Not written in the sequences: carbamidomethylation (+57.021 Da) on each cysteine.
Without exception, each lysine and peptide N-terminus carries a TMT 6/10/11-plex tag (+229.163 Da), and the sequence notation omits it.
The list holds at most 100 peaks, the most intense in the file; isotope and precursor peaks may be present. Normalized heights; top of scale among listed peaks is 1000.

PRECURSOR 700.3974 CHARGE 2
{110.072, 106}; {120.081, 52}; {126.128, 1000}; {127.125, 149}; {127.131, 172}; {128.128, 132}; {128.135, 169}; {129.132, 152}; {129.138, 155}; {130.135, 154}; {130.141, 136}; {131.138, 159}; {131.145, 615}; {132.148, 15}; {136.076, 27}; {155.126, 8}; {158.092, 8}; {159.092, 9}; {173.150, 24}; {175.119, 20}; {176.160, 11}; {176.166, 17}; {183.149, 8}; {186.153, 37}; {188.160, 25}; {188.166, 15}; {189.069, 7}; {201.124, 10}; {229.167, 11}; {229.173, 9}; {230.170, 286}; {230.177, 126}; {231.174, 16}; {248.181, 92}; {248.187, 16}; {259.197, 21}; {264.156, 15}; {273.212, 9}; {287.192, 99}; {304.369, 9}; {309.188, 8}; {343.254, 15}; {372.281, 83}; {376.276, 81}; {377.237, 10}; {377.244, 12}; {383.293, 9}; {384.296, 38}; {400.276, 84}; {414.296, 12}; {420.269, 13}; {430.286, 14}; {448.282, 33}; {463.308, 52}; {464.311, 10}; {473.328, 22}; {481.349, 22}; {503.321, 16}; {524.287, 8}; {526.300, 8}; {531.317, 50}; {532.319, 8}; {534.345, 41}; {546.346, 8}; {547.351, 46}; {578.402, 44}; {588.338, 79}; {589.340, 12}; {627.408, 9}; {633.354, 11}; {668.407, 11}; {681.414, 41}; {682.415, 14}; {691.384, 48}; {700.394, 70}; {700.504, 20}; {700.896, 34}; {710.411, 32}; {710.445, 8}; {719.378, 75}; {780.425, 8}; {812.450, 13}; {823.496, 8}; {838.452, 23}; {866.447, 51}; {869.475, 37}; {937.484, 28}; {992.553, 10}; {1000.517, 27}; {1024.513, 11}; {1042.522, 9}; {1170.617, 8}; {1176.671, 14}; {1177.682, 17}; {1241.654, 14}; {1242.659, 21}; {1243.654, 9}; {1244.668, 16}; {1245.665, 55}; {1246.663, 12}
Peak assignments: 376.276 -> y1 +K, 463.308 -> y2 +S, 534.345 -> y3 +A, 681.414 -> y4 +F, 812.450 -> y5 +M, 869.475 -> y6 +G, 1000.517 -> y7 +M, 287.192 -> b1 +G, 400.276 -> b2 +I, 531.317 -> b3 +M, 588.338 -> b4 +G, 719.378 -> b5 +M, 866.447 -> b6 +F, 937.484 -> b7 +A, 1024.513 -> b8 +S, 259.197 -> a1, 372.281 -> a2, 503.321 -> a3, 838.452 -> a6, 691.384 -> prec-H2O++, 700.394 -> prec++, 120.081 -> imm(F), 230.170 -> tag ion, 126.128 -> tag reporter, 127.125 -> tag reporter, 127.131 -> tag reporter, 128.128 -> tag reporter, 128.135 -> tag reporter, 129.132 -> tag reporter, 129.138 -> tag reporter, 130.135 -> tag reporter, 130.141 -> tag reporter, 131.138 -> tag reporter, 131.145 -> tag reporter, 132.148 -> tag reporter M+1, 231.174 -> tag ion M+1, 464.311 -> y2 M+1, 532.319 -> b3 M+1, 589.340 -> b4 M+1, 682.415 -> y4 M+1, 700.896 -> prec++ M+1
Peptide matches:
1) GIMGMFASK: high, 99%
Theoretical neutral mass: 1398.7769 Da; Error: +2.4 ppm; Share of listed intensity explained: 78%; Protein's organism: Homo sapiens

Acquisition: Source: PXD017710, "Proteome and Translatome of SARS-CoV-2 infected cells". The sample derives from Homo sapiens. Human cells were infected with SARS-CoV-2 and their proteome and translatome were profiled at 2, 6, 10 and 24 hours after infection. Samples were multiplexed with TMT labelling, with a bridge channel of control sample, and the pooled multiplex was fractionated by high-pH reversed-phase chromatography. The digest was prepared with trypsin. The peptide ions were fragmented by HCD; the mass spectrometer was Q Exactive HF.